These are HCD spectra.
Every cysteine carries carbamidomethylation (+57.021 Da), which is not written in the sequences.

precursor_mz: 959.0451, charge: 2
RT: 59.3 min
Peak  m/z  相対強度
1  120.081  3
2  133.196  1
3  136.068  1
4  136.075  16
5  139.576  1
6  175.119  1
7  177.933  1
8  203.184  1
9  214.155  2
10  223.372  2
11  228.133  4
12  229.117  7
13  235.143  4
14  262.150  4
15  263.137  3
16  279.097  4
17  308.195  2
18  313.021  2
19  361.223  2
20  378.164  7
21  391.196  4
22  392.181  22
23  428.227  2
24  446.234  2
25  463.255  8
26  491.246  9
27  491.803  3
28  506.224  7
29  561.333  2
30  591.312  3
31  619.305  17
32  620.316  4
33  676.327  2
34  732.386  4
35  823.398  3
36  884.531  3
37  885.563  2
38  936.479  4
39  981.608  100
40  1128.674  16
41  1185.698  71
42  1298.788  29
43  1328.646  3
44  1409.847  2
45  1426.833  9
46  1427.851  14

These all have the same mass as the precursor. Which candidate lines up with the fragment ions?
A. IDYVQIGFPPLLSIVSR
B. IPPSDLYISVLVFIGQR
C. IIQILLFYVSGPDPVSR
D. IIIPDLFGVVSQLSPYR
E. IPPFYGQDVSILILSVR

(A)
Matching b and y ions: 15 for A, 2 for B, 3 for C, 1 for D and 3 for E.

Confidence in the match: 0.99
Peak labels: 120.081 is F immonium; 136.075 is Y immonium; 175.119 is y1+; 228.133 is internal VQ; 229.117 is b2+; 235.143 is internal YV-CO; 262.150 is y2+; 263.137 is internal YV; 279.097 is internal DY; 308.195 is internal PPL; 361.223 is y3+; 378.164 is internal DYV; 391.196 is internal YVQ; 392.181 is b3+; 463.255 is a4+; 491.246 is b4+; 506.224 is internal DYVQ; 561.333 is y5+; 591.312 is a5+; 619.305 is b5+; 732.386 is b6+; 936.479 is b8+; 981.608 is y9+; 1128.674 is y10+; 1185.698 is y11+; 1298.788 is y12+; 1426.833 is y13+